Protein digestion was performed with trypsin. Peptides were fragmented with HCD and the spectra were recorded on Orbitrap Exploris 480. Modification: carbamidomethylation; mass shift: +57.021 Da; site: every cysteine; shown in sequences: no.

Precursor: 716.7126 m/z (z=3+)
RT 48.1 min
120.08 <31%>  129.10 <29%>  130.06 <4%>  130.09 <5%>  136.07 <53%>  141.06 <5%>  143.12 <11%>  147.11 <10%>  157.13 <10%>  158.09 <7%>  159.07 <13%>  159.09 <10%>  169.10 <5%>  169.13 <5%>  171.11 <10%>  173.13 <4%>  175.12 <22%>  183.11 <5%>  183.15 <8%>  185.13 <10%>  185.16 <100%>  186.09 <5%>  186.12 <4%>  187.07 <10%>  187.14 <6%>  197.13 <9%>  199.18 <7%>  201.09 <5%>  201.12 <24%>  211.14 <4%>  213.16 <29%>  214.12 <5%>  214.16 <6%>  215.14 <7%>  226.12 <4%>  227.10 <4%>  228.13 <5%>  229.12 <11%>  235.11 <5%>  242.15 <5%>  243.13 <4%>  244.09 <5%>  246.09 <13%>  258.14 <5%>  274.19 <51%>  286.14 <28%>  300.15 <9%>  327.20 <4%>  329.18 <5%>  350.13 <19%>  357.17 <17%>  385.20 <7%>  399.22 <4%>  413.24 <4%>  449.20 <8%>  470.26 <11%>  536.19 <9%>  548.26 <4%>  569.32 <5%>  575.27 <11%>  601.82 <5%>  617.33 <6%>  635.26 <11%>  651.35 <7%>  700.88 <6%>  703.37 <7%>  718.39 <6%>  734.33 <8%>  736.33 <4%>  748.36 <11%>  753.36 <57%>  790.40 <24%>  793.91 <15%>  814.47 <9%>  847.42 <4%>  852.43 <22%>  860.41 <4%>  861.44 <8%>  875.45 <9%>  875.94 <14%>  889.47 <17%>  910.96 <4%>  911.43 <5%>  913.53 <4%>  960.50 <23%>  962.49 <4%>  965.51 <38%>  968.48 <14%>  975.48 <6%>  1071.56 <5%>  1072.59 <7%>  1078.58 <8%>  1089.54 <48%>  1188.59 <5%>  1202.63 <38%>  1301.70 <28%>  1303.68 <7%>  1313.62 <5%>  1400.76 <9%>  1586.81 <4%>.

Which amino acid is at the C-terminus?
It is arginine (R).

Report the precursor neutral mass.
(m/z − 1.00728) × 3 = 2147.116 Da.

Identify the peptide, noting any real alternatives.
LVN[Deamidated]AYGEVVIEAVSKGEDVR
Probability: 95%

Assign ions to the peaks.
imm(Y): 136.07
internal AV-CO: 143.12
y1-NH3: 158.09
internal N[Deamidated]A-CO: 159.07
internal AV: 171.11
y1: 175.12
a2: 185.16
internal KG: 186.12
internal N[Deamidated]A: 187.07
internal EA: 201.09
internal EV-CO: 201.12
b2: 213.16
internal IE-CO: 215.14
internal EV: 229.12
internal AY: 235.11
internal IE: 243.13
internal AVS: 258.14
y2: 274.19
internal VN[Deamidated]A: 286.14
internal EAV: 300.15
internal N[Deamidated]AY: 350.13
b4: 399.22
internal VIEA: 413.24
internal VN[Deamidated]AY: 449.20
y5: 575.27
y11++: 601.82
y12++: 651.35
y13++: 700.88
y6: 703.37
y7: 790.40
y15++: 793.91
b8: 847.42
y16++: 875.45
y8: 889.47
y17++: 910.96
y9: 960.50
y18++: 968.48
y10: 1089.54
y11: 1202.63
y12: 1301.70
y13: 1400.76
y15: 1586.81

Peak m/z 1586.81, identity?
Peak m/z 1586.81 -> y15: the last 15 residues (GEVVIEAVSKGEDVR), charge 1+.

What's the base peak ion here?
m/z 185.16 corresponds to a2, i.e. the first 2 residues (LV), charge 1+, minus CO.

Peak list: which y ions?
y1, y2, y5, y6, y7, y8, y9, y10, y11, y12, y13, y15, y16, y17 and y18.

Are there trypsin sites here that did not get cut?
Count: 1. Location: after K15.